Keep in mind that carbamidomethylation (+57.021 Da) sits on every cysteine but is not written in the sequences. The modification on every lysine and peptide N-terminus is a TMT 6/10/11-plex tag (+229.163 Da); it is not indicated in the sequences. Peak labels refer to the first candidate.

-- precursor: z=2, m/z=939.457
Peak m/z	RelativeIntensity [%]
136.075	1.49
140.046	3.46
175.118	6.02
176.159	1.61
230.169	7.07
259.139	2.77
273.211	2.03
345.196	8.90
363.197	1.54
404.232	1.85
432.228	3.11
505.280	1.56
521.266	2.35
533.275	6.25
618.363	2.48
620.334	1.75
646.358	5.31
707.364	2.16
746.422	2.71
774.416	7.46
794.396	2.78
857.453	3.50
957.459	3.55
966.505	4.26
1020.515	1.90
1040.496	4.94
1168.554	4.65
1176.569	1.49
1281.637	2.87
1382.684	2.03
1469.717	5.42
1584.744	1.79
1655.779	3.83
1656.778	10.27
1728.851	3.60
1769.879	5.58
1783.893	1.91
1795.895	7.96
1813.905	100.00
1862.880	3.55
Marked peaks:
175.118: y1
363.197: y3
521.266: y5
620.334: y6
707.364: y7
794.396: y8
957.459: y9
345.196: b1
432.228: b2
533.275: b3
646.358: b4
774.416: b5
259.139: y2-NH3
1040.496: y10-CH4SO
1168.554: y11-CH4SO
1281.637: y12-CH4SO
1382.684: y13-CH4SO
1469.717: y14-CH4SO
857.453: b6-CH4SO
1020.515: b7-CH4SO
1584.744: b13-H2O
404.232: a2
505.280: a3
618.363: a4
746.422: a5
136.075: Y immonium
230.169: whole tag
First choice: DSTLQM[+15.9949]YSSVGTSTR - firm
PTMs: oxidation on M6 | Calculated mass: 1876.9039 Da | Explained intensity: 40% | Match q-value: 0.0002 | Source protein: Uncharacterized protein (NEMVEDRAFT_v1g197457, A7RI46) | Organism: Nematostella vectensis | Observed mass: 1876.899 Da

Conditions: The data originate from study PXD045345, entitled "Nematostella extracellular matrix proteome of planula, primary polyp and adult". In terms of species, the sample is from Nematostella vectensis. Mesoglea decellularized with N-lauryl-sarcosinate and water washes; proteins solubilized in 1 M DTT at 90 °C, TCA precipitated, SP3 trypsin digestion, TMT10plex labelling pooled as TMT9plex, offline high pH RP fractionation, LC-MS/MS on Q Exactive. Digested with trypsin. These spectra were measured on Q Exactive.